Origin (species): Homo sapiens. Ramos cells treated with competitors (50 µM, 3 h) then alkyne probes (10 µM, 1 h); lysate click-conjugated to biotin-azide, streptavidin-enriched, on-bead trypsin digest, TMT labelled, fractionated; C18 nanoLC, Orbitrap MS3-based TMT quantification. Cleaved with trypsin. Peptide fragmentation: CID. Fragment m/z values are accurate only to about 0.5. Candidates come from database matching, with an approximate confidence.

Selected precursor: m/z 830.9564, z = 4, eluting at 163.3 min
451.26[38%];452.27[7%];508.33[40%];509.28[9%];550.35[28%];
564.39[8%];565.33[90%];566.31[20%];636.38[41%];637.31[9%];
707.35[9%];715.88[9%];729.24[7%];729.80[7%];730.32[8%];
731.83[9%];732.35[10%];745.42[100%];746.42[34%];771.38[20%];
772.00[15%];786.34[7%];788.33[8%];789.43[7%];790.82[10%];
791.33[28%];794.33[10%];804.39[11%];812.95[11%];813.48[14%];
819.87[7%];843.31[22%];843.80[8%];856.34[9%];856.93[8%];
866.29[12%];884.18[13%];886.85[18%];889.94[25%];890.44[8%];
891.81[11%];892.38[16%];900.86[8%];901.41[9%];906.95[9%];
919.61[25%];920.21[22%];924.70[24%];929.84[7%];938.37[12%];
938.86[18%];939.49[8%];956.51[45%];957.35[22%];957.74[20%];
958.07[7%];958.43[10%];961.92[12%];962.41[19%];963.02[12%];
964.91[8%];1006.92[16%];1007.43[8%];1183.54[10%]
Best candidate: [+304.2071]-AQLQPNPPAQLANYEFDVLISAAGGK[+304.2071] (prob. 90%)
Monoisotopic mass: 3319.8062 Da
Intensity explained: 43%
Stretches of unproven order: A1-Q4, P5-N6, P7-L11, A12-I20
Interpreted peaks: 451.26 [y1], 452.27 [y1 13C], 508.33 [y2], 509.28 [y2 13C], 565.33 [y3], 566.31 [y3 13C], 636.38 [y4], 637.31 [y4 13C], 707.35 [y5], 745.42 [b4], 746.42 [b4 13C], 794.33 [y6], 929.84 [y15(2+)], 956.51 [b6], 957.35 [b6 13C]